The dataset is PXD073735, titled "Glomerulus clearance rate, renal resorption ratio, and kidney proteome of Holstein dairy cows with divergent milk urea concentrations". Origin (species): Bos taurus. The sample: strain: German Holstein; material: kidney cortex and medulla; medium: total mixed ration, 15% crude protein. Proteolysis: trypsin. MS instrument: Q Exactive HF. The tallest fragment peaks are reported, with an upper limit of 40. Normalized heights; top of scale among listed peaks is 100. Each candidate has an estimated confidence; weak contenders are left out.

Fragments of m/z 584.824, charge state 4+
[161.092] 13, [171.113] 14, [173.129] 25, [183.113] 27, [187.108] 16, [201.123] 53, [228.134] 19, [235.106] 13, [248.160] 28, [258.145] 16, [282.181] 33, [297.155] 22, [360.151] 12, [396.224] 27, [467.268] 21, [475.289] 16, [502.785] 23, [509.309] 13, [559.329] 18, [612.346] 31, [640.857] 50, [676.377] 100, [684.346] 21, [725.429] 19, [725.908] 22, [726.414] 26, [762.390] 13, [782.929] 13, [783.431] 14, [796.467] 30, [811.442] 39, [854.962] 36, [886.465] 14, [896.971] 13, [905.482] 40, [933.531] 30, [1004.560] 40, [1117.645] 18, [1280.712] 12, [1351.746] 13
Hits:
- ISVAGVTSGNVAYLAHAIHQVTK - 0.99
Modified residues: none
Formula: C104H170N30O31
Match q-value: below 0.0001
Protein: Aspartate aminotransferase, mitochondrial (GOT2, P12344)
Species: Bos taurus
Neutral mass: 2335.267 Da
Residues whose order the peaks leave open: I1-S2, V3-V6, Q20-V21, T22-K23
Matched peaks:
[161.092] 13 "?", [171.113] 14 "int(VA)", [173.129] 25 "a2", [183.113] 27 "b2-H2O", [187.108] 16 "int(SV)", [201.123] 53 "b2", [228.134] 19 "int(QV)", [235.106] 13 "int(AY)", [248.160] 28 "y2", [258.145] 16 "int(SVA)", [282.181] 33 "b3-H2O", [297.155] 22 "?", [360.151] 12 "int(TSGN)", [396.224] 27 "?", [467.268] 21 "y8^2+", [475.289] 16 "y4", [502.785] 23 "y9^2+", [509.309] 13 "b6-H2O", [559.329] 18 "y10^2+", [612.346] 31 "y5", [640.857] 50 "y11^2+", [676.377] 100 "y12^2+", [684.346] 21 "?", [725.429] 19 "y6", [725.908] 22 "y13^2+", [726.414] 26 "y13^2+ isotope", [762.390] 13 "b16-NH3^2+", [782.929] 13 "y14^2+", [783.431] 14 "y14^2+ isotope", [796.467] 30 "y7", [811.442] 39 "y15^2+", [854.962] 36 "y16^2+", [886.465] 14 "b10", [896.971] 13 "y17-NH3^2+", [905.482] 40 "y17^2+", [933.531] 30 "y8", [1004.560] 40 "y9", [1117.645] 18 "y10", [1280.712] 12 "y11", [1351.746] 13 "y12"